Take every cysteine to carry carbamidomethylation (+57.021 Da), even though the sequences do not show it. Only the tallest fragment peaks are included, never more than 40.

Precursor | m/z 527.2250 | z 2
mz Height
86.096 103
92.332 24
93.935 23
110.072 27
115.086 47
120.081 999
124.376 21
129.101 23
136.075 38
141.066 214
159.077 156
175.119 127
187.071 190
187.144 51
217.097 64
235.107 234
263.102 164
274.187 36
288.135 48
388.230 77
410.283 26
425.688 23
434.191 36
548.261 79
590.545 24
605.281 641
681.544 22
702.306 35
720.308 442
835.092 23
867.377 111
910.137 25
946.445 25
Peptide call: ADFDGCNVR, probability 0.99
Chemical formula: C42H64N14O16S | Mass error: +0.9 ppm | Explained intensity: 79% | Bonds covered: 7 of 8 | Measured neutral mass: 1052.435 Da | Order not fixed by the main ion series: A1-D2
Identified fragments: 120.081 [F immonium], 159.077 [a2], 175.119 [y1], 187.071 [b2], 235.107 [DF-CO internal], 263.102 [DF internal], 274.187 [y2], 388.230 [y3], 434.191 [y7^2], 548.261 [y4], 605.281 [y5], 720.308 [y6], 867.377 [y7]

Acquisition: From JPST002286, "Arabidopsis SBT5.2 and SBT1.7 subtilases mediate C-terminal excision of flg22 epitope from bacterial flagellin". enzyme=trypsin. Precursors were fragmented using HCD; instrument: Q Exactive.